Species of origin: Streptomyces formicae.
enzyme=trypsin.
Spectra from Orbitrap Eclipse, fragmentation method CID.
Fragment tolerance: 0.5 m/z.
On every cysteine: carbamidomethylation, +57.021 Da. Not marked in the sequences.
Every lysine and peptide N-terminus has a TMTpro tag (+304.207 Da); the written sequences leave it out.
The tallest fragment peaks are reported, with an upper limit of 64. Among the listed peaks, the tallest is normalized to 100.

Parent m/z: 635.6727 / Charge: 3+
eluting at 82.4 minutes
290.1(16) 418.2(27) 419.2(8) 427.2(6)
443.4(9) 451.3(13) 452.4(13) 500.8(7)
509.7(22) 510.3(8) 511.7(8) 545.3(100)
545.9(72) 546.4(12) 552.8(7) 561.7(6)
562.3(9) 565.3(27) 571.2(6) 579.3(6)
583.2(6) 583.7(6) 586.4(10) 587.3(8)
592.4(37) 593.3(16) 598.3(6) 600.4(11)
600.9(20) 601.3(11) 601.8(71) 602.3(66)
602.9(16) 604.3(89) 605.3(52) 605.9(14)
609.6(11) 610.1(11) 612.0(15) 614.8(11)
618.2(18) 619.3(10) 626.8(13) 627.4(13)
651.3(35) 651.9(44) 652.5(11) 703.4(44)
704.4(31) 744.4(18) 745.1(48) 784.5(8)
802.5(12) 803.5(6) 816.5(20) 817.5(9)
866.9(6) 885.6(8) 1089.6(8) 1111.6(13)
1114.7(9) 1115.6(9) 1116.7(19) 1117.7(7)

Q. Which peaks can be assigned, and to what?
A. 290.1 (y2), 418.2 (y3), 604.3 (y4), 703.4 (y5), 816.5 (y6), 592.4 (b3), 802.5 (b5), 509.7 (b7(2+)), 1089.6 (b8), 545.3 (b8(2+)), 601.8 (b9(2+)), 651.3 (b10(2+)), 744.4 (b11(2+)), 784.5 (b5-H2O), 885.6 (b6-H2O), 500.8 (b7-H2O(2+)), 419.2 (y3+i), 593.3 (b3+i), 803.5 (b5+i), 817.5 (y6+i)

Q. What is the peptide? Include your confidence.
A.
#1 TGEPLTDALVWQDR - firm

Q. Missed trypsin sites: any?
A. Count: 0.

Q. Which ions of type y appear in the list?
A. y2, y3, y4, y5 and y6.

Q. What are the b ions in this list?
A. b3, b5, b7, b8, b9, b10 and b11.

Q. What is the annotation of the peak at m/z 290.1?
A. Ion: y2. m/z: 290.1. Corresponds to the last 2 residues (DR), charge 1+.